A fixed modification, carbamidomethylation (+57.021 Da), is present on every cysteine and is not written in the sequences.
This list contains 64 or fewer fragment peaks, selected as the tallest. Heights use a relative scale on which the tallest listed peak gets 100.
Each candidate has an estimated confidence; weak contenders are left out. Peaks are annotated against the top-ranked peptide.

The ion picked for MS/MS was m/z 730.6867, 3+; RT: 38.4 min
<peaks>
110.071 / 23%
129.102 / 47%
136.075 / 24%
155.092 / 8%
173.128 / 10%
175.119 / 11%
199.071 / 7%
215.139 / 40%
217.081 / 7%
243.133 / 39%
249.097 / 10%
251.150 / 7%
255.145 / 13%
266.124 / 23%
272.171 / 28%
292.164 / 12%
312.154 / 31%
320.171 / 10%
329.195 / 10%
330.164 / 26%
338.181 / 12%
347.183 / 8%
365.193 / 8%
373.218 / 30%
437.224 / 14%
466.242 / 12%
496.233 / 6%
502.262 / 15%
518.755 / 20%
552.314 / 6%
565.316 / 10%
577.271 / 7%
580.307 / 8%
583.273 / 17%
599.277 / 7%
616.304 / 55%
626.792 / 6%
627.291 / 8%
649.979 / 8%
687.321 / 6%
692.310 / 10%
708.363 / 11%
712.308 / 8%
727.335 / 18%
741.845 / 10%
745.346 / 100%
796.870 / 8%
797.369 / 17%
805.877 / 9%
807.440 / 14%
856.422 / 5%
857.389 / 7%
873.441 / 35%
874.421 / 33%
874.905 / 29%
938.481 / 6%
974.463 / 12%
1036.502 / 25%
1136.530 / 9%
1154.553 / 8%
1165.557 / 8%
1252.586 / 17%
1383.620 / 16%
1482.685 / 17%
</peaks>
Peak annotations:
m/z 175.119: y1 +R
m/z 272.171: y2 +P
m/z 373.218: y3 +T
m/z 502.262: y4 +E
m/z 616.304: y5 +N
m/z 745.346: y6 +E
m/z 873.441: y7 +K
m/z 437.224: y7²⁺
m/z 1036.502: y8 +Y
m/z 518.755: y8²⁺
m/z 1165.557: y9 +E
m/z 583.273: y9²⁺
m/z 1252.586: y10 +S
m/z 626.792: y10²⁺
m/z 1383.620: y11 +M
m/z 692.310: y11²⁺
m/z 1482.685: y12 +V
m/z 741.845: y12²⁺
m/z 805.877: y13²⁺ +Q
m/z 974.463: y16²⁺ +SIH
m/z 649.979: y16³⁺
m/z 243.133: b2 +LE
m/z 330.164: b3 +S
m/z 580.307: b5 +IH
m/z 708.363: b6 +Q
m/z 807.440: b7 +V
m/z 938.481: b8 +M
m/z 1154.553: b10 +SE
m/z 255.145: y2-NH3
m/z 599.277: y5-NH3
m/z 727.335: y6-H2O
m/z 856.422: y7-NH3
m/z 796.870: y13-H2O²⁺
m/z 797.369: y13-NH3²⁺
m/z 312.154: b3-H2O
m/z 1136.530: b10-H2O
m/z 215.139: a2
m/z 552.314: a5
m/z 199.071: int(ES-H2O)
m/z 217.081: int(ES)
m/z 251.150: int(IH)
m/z 266.124: int(HQ)
m/z 292.164: int(YK)
m/z 320.171: int(SIH-H2O)
m/z 338.181: int(SIH)
m/z 365.193: int(HQV)
m/z 466.242: int(SIHQ)
m/z 496.233: int(HQVM)
m/z 110.071: immonium H
m/z 136.075: immonium Y
m/z 627.291: y10²⁺ 13C
Proposed sequence: LESIHQVMSEYKENETPR
Estimated confidence: 99%
Mods: none | Molecular formula: C93H148N26O33S | Share of listed intensity explained: 82% | From protein: Putative ankyrin repeat domain-containing protein 26-like protein (ANKRD26P1, Q6NSI1) | Protein positions: 213-230 | Protein's organism: Homo sapiens

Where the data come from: Species sampled: Homo sapiens. The protease used was trypsin. Precursors were fragmented using HCD.